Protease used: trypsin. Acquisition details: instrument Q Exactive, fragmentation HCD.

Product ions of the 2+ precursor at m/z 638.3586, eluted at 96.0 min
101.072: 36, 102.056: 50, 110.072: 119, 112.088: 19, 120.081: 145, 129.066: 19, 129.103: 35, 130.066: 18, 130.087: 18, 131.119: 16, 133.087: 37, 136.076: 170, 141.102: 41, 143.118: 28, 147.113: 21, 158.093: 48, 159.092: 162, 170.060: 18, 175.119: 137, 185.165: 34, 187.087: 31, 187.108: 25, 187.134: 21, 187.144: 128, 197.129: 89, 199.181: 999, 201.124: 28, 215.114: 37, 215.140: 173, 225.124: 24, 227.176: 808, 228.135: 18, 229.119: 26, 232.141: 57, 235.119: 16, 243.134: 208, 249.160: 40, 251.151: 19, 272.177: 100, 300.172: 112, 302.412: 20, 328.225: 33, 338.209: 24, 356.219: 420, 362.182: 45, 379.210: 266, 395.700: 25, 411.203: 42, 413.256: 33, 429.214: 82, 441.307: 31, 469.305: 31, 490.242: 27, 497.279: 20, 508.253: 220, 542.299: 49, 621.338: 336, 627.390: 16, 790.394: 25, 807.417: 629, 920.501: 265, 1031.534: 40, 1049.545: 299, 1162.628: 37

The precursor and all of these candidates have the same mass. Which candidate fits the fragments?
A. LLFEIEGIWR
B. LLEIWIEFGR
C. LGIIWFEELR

Answer: B, LLEIWIEFGR. Matched b and y fragment ions: 4 for A, 12 for B and 2 for C.

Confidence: near certain
Fragment matches:
102.056,imm E
112.088,imm R-NH3
120.081,imm F
158.093,y1-NH3
159.092,imm W
175.119,y1
199.181,a2
215.114,y2-NH3
215.140,int. LE-CO
225.124,int. LE-H2O
227.176,b2
232.141,y2
243.134,int. LE
272.177,int. IW-CO
300.172,int. IW
328.225,a3
338.209,b3-H2O
356.219,b3
362.182,y3-NH3
379.210,y3
395.700,y6-NH3++
411.203,int. EIW-H2O
413.256,int. IWI
429.214,int. EIW
441.307,a4
469.305,b4
490.242,y4-H2O
508.253,y4
542.299,int. LEIW
621.338,y5
790.394,y6-NH3
807.417,y6
920.501,y7
1031.534,y8-H2O
1049.545,y8
1162.628,y9